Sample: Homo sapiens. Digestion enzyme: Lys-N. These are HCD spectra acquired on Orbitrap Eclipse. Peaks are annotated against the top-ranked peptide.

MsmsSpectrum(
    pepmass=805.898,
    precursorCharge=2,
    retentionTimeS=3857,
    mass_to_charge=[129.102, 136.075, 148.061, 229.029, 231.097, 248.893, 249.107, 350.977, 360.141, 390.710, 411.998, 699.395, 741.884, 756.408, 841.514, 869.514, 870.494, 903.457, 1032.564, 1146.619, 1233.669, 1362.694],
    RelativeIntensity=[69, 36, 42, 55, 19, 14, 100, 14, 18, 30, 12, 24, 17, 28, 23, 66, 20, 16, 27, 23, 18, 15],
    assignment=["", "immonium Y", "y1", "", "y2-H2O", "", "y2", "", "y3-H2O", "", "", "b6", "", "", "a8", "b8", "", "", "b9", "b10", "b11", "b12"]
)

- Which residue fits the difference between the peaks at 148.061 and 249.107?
  A residue mass of 101.048, that of threonine (T), matches the observed gap of 101.046.

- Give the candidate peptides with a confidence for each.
  - KLTNLEGIYNSETE: 99%